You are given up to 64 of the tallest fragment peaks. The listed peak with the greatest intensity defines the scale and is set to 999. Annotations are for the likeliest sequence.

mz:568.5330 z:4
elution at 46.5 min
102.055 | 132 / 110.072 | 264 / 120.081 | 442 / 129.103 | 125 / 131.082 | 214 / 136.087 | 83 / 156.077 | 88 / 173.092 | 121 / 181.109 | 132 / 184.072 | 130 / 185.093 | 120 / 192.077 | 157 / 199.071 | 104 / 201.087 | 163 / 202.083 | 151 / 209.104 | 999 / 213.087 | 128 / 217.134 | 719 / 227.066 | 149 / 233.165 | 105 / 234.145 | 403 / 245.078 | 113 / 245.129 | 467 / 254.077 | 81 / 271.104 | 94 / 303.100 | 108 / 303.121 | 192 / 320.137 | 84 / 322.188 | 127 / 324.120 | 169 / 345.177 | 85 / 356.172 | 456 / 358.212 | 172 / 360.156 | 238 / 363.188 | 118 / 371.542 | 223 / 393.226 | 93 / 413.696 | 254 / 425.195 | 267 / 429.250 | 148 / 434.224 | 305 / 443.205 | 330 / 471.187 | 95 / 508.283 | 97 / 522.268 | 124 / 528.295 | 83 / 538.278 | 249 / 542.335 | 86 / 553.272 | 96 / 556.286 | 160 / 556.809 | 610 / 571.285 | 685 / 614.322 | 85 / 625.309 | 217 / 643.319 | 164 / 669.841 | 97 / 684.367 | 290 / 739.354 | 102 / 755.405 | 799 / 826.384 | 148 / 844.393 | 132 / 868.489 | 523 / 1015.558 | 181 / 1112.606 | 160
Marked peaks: immonium E (102.055), immonium H (110.072), immonium F (120.081), y_1-H2O (129.103), y_3-H2O^2 (173.092), a_2 (181.109), int. SN-H2O (184.072), int. DP-CO (185.093), int. AE (201.087), int. SN (202.083), b_2 (209.104), int. DP (213.087), int. PF-CO (217.134), int. ED-H2O (227.066), y_2 (234.145), int. ED (245.078), int. PF (245.129), int. AIH (322.188), y_3-H2O (345.177), b_3 (356.172), int. PFI (358.212), int. DPF (360.156), y_3 (363.188), y_10^3 (371.542), int. AIHA (393.226), b_8-H2O^2 (413.696), b_4-H2O (425.195), int. PFIA (429.250), y_4 (434.224), b_4 (443.205), y_9^2 (508.283), a_5 (528.295), b_5-H2O (538.278), int. PFIAI (542.335), y_5-H2O (553.272), b_5 (556.286), y_10^2 (556.809), y_5 (571.285), y_11^2 (614.322), b_6-H2O (625.309), b_6 (643.319), y_12-H2O^2 (669.841), y_6 (684.367), b_7-H2O (739.354), y_7 (755.405), b_8-H2O (826.384), b_8 (844.393), y_8 (868.489), y_9 (1015.558), y_10 (1112.606)
Hits:
  AHFSISNSAEDPFIAIHAESK (prob. 0.99)
Mods: none
Explained intensity: 88%
Observed mass: 2270.103 Da

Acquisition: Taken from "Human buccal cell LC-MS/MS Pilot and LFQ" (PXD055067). Sample source (organism): Homo sapiens. Protease used: trypsin. Acquisition: HCD on Q Exactive HF-X.